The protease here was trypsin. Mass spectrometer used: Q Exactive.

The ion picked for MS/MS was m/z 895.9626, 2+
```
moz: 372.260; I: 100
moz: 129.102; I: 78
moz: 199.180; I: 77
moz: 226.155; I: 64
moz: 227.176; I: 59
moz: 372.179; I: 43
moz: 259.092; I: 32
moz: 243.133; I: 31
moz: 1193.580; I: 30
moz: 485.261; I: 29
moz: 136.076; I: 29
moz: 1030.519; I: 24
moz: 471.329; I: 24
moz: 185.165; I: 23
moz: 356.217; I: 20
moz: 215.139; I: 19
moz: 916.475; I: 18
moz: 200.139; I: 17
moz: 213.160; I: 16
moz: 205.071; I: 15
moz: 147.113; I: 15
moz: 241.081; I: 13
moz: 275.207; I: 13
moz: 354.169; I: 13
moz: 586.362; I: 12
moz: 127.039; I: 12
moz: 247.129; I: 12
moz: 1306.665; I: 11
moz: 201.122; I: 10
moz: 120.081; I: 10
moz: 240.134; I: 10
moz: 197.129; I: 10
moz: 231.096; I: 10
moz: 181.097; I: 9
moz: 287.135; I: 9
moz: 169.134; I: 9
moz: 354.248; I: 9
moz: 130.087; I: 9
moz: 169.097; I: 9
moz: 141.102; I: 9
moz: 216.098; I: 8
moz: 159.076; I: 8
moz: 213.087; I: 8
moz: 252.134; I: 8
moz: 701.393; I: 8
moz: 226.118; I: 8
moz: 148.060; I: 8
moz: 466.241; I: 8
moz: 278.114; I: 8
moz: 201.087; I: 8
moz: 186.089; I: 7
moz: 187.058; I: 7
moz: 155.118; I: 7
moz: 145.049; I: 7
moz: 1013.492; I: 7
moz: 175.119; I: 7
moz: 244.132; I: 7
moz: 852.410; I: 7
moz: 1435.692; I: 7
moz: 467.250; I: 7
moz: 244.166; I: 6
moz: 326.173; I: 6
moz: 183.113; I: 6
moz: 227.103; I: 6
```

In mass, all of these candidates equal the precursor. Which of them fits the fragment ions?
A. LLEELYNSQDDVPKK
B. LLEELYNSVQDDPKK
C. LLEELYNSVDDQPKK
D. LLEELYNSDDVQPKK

A
The counts of b and y ions that match are 13 for A, 11 for B, 11 for C and 11 for D.

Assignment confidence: confident, 99%
Ions assigned: y1-H2O = 129.102, y1-NH3 = 130.087, immonium Y = 136.076, y1 = 147.113, int. VP-CO = 169.134, int. VP = 197.129, a2 = 199.180, int. LE-CO = 215.139, int. SQ = 216.098, int. PK = 226.155, b2 = 227.176, int. EE-CO = 231.096, int. EE-H2O = 241.081, int. LE = 243.133, int. EE = 259.092, y2 = 275.207, int. YN = 278.114, int. LEE-H2O = 354.169, y3-H2O = 354.248, b3 = 356.217, int. LEE = 372.179, y3 = 372.260, b4-H2O = 467.250, y4 = 471.329, b4 = 485.261, y5 = 586.362, y8 = 916.475, y9-NH3 = 1013.492, y9 = 1030.519, y10 = 1193.580, y11 = 1306.665, y12 = 1435.692